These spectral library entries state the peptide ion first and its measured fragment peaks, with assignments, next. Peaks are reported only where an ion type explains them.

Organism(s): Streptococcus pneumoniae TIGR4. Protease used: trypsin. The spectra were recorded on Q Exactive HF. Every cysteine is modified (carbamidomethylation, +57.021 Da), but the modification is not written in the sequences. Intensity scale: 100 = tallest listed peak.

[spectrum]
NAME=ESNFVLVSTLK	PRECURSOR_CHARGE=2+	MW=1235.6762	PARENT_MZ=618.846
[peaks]
86.097|72 imm L/I
87.056|53 imm N
102.056|35 a1
120.082|82 imm F
129.102|28 y1-H2O
147.113|38 y1
199.070|40 b2-H2O
213.160|31 int. VL
217.084|25 b2
260.198|25 y2
313.115|98 b3-H2O
448.279|79 y4
660.439|100 y6
759.501|62 y7
Confidence: secure

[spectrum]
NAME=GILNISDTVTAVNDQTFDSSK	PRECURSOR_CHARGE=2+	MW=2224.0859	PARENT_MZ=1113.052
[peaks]
171.112|29 b2
200.139|48 int. LN-CO
228.133|100 int. LN
284.196|38 b3
285.156|33 int. AVN
321.173|24 y3
370.243|13 a4
381.209|27 b4-NH3
398.241|39 b4
436.197|34 y4
494.301|29 b5-NH3
511.323|30 b5
583.274|43 y5
684.319|42 y6
795.352|25 y7-NH3
812.377|38 y7
927.394|28 y8
1041.464|63 y9
1140.521|49 y10
1211.543|52 y11
1312.615|98 y12
1627.713|19 y15
1714.764|51 y16
Confidence: secure